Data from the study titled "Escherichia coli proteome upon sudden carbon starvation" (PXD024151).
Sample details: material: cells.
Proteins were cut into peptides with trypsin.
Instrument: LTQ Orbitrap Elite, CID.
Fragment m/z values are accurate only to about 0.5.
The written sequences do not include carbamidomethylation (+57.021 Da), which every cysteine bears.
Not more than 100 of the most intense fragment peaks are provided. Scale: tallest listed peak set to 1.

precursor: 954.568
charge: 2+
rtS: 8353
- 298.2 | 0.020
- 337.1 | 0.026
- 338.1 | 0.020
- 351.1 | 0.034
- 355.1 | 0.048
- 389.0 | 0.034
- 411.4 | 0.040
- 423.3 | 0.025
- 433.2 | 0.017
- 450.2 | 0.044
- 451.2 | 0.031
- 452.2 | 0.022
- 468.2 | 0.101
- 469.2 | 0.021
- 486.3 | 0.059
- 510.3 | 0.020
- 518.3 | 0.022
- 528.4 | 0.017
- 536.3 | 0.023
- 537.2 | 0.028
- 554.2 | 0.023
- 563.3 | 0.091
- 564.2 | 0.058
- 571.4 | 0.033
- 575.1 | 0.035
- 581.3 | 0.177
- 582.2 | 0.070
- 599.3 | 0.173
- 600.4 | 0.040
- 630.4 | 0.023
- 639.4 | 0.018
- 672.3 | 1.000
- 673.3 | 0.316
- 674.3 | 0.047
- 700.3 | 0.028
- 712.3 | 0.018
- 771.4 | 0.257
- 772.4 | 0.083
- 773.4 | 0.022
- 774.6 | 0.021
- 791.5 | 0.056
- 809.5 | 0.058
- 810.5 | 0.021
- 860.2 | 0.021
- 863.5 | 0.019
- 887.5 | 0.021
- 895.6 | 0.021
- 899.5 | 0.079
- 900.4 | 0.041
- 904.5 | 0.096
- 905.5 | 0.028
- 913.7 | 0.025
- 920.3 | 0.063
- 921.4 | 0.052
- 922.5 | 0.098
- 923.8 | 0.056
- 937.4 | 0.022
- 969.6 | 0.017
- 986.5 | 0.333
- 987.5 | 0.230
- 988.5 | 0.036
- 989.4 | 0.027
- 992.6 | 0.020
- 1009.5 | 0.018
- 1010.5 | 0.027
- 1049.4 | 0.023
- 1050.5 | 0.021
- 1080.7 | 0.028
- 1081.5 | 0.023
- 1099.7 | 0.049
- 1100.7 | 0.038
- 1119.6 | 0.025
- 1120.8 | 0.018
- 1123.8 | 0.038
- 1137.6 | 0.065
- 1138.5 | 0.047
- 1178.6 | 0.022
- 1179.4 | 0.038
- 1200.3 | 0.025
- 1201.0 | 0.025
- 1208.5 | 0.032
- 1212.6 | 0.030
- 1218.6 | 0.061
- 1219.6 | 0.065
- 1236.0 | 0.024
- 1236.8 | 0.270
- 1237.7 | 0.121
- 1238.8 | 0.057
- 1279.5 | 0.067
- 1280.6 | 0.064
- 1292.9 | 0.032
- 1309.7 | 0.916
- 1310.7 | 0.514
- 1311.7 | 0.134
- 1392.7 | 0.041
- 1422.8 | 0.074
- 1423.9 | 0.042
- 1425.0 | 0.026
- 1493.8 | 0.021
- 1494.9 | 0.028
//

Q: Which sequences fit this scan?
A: LSTLALPLISQVPGETLR [high]

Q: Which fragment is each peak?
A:
- 468.2: b(5)-H2O
- 469.2: b(5)-H2O M+1
- 486.3: b(5)
- 518.3: y(4)
- 571.4: a(6)
- 581.3: b(6)-H2O
- 582.2: b(6)-H2O M+1
- 599.3: b(6)
- 600.4: b(6) M+1
- 672.3: y(6)
- 673.3: y(6) M+1
- 771.4: y(7)
- 772.4: y(7) M+1
- 791.5: b(8)-H2O
- 809.5: b(8)
- 810.5: b(8) M+1
- 899.5: y(8)
- 900.4: y(8) M+1
- 904.5: b(9)-H2O
- 905.5: b(9)-H2O M+1
- 922.5: b(9)
- 986.5: y(9)
- 987.5: y(9) M+1
- 1009.5: b(10)
- 1119.6: b(11)-H2O
- 1137.6: b(11)
- 1138.5: b(11) M+1
- 1212.6: y(11)
- 1218.6: b(12)-H2O
- 1219.6: b(12)-NH3
- 1236.8: b(12)
- 1237.7: b(12) M+1
- 1309.7: y(12)
- 1310.7: y(12) M+1
- 1422.8: y(13)
- 1423.9: y(13) M+1
- 1493.8: y(14)